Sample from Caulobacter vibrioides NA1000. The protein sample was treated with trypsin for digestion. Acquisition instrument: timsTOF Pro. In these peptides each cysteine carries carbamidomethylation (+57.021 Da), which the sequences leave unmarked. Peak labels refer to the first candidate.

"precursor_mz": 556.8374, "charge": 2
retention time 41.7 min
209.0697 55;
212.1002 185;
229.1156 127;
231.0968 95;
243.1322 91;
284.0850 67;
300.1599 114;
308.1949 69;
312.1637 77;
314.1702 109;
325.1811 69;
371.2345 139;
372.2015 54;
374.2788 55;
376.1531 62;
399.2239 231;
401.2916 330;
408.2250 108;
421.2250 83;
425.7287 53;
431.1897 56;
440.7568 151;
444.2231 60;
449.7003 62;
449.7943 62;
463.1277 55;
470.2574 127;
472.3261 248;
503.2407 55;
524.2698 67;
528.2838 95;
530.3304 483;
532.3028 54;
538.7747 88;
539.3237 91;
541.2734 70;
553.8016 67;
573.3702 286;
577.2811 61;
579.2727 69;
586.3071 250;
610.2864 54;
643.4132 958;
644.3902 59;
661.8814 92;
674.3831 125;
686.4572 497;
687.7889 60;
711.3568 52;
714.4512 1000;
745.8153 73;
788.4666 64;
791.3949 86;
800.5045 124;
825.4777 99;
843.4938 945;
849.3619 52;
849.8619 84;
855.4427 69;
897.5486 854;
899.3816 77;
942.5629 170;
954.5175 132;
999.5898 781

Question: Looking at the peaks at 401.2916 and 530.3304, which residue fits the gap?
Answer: The peaks are 129.0388 apart, matching glutamate (E) with residue mass 129.0426.

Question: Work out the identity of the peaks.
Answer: 243.1322 internal LE, 314.1702 internal EAL, 399.2239 b_4, 401.2916 y_3, 470.2574 b_5, 530.3304 y_4, 643.4132 y_5, 714.4512 y_6, 825.4777 b_8, 843.4938 y_7, 942.5629 y_8, 999.5898 y_9

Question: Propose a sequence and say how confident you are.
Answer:
- LGVEALELIR: confident